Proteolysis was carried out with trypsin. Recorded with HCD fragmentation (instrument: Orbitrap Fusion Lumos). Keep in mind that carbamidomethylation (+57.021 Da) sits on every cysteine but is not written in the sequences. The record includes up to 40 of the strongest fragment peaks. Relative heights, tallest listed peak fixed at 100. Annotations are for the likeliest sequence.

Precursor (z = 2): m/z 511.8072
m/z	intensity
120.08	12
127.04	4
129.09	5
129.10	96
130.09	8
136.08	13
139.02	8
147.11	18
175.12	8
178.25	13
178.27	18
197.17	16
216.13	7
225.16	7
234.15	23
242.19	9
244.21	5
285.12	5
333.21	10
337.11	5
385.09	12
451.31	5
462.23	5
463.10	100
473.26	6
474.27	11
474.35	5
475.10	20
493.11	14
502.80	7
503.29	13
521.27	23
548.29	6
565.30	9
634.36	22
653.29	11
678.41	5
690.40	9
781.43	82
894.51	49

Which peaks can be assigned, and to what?
129.10 (y1-H2O), 781.43 (y7), 894.51 (y8), 234.15 (y2), 521.27 (y5), 634.36 (y6), 147.11 (y1), 503.29 (p-NH3++), 120.08 (imm. F), 333.21 (y3), 690.40 (b6), 242.19 (b2), 130.09 (y1-NH3), 216.13 (y2-H2O), 225.16 (b2-NH3), 502.80 (p-H2O++)

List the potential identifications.
KLFIGMVSK, 99%

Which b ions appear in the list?
b2 and b6.

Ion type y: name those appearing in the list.
y1, y2, y3, y5, y6, y7 and y8.